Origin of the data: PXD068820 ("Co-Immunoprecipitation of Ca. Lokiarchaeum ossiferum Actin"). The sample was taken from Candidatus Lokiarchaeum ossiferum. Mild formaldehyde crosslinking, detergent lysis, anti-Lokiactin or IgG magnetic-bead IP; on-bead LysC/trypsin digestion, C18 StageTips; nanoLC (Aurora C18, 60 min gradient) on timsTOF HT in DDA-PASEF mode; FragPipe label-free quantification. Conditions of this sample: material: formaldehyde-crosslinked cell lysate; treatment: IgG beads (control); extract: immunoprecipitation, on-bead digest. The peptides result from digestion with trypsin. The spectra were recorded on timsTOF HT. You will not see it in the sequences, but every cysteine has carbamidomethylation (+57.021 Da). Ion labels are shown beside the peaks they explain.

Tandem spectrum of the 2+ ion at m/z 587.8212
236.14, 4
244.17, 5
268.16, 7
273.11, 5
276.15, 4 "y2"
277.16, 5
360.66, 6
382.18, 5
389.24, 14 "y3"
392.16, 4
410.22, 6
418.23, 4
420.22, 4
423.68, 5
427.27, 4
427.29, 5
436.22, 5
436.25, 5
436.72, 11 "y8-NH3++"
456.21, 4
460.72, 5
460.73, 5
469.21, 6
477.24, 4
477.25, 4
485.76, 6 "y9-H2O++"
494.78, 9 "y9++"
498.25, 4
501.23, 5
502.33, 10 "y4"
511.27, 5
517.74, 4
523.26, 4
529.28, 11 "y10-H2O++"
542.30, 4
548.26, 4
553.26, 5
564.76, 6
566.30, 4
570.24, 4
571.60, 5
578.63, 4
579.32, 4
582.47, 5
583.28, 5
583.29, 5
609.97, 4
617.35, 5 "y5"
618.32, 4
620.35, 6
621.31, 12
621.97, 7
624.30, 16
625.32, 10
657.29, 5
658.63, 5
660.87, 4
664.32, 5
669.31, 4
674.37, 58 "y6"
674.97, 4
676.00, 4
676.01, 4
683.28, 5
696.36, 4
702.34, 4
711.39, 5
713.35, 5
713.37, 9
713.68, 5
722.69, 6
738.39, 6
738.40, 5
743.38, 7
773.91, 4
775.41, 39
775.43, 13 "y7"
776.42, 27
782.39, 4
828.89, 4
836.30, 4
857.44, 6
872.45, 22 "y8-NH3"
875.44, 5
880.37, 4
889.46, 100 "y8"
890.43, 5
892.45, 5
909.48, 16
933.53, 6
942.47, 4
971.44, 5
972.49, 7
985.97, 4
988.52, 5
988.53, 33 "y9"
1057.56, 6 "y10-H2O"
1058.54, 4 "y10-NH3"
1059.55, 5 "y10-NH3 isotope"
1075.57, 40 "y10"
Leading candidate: VSVNTGDIIEK
How sure: high
Calculated mass: 1173.6241 Da | Mass error: +3.2 ppm | Explained intensity: 42% | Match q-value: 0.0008 | From protein: S-adenosylmethionine synthase (NEF87_002542, A0ABY6HTQ9) | Position in protein: 259-269 | Taxon: Candidatus Lokiarchaeum | Precursor neutral mass: 1173.628 Da